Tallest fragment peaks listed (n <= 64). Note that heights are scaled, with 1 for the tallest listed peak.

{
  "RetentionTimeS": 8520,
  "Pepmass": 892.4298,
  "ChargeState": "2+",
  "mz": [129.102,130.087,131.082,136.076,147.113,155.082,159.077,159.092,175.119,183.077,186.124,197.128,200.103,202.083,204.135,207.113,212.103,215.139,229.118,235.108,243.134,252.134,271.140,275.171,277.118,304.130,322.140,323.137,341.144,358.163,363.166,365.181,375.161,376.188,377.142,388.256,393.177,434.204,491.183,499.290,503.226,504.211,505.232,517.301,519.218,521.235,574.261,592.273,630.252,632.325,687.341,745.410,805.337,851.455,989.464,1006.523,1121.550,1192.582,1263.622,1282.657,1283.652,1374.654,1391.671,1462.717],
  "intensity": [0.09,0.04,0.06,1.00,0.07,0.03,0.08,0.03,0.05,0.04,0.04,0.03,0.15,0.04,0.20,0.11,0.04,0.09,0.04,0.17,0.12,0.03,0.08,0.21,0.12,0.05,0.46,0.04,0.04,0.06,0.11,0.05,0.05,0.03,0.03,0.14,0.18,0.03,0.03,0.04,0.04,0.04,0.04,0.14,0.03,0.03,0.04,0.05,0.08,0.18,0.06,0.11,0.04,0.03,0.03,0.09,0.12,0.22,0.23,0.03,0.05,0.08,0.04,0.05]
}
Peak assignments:
y1 +K: 147.113
y2 +G: 204.135
y3 +A: 275.171
y4 +L: 388.256
y5 +E: 517.301
y6 +D: 632.325
y7 +L: 745.410
y9 +NF: 1006.523
y10 +D: 1121.550
y11 +A: 1192.582
y12 +A: 1263.622
y13 +Q: 1391.671
y14 +A: 1462.717
b2 +SA: 159.077
b3 +Y: 322.140
b4 +A: 393.177
b5 +Q: 521.235
b6 +A: 592.273
y1-H2O: 129.102
y1-NH3: 130.087
y2-H2O: 186.124
y5-H2O: 499.290
y13-NH3: 1374.654
y13-H2O++: 687.341
b3-H2O: 304.130
b5-H2O: 503.226
b5-NH3: 504.211
b6-H2O: 574.261
a2: 131.082
a4: 365.181
int AQ: 200.103
int AY-CO: 207.113
int EL-CO: 215.139
int LD: 229.118
int AY: 235.108
int EL: 243.134
int AQA: 271.140
int LDE: 358.163
int YAQ: 363.166
int FLD: 376.188
int AYAQ: 434.204
int FLDE: 505.232
immonium Y: 136.076
Proposed peptide: SAYAQAADNFLDELAGK - near certain
Modifications: none
Mass error: +1.5 ppm
Explained intensity: 86%
Cleavages seen: 14 of 16
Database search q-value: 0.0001
Protein: Copper transport protein (CELE_F27C1.2, Q6BEW1)
Order taken from the database: S1-A2, N9-F10

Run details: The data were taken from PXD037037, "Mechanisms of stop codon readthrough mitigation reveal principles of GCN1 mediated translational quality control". Species listed for the study: Caenorhabditis elegans and Homo sapiens. The digesting enzyme was trypsin. Peptides were fragmented with HCD and the spectra were recorded on Q Exactive HF.